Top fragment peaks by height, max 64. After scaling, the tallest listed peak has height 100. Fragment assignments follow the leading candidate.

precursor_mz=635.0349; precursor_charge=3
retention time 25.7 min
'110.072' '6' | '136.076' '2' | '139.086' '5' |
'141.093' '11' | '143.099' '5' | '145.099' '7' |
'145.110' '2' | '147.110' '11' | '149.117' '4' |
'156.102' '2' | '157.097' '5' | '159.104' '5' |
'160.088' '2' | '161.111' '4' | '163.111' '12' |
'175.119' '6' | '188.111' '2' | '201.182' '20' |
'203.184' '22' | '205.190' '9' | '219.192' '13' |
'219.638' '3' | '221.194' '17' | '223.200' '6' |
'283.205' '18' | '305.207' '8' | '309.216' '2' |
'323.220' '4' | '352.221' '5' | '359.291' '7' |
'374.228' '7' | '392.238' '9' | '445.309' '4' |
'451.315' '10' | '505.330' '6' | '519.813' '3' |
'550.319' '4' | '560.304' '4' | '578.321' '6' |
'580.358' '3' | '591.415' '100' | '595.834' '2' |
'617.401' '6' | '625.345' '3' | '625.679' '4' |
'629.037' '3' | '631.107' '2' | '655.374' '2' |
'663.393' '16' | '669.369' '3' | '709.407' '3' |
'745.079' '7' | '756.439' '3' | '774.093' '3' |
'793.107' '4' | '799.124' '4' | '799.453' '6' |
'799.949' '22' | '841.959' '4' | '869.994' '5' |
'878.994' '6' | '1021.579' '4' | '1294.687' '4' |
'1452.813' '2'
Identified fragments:
392.238  b1
451.315  y1
550.319  a2
560.304  b2-H2O
578.321  b2
580.358  y2
629.037  parent-H2O+++
663.393  y6++
709.407  y3
756.439  y7++
1452.813  b7
Top candidate: [iTRAQ8plex]-SWPSK[iTRAQ8plex]EEK[iTRAQ8plex] - 0.65
Neutral mass: 1902.083 Da

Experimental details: Derived from Penaeus vannamei. Sample conditions: material: hepatopancreas; treatment: white spot syndrome virus infection; time: 12 h post infection. Digestion: trypsin. Mass spectrometer used: Q Exactive HF.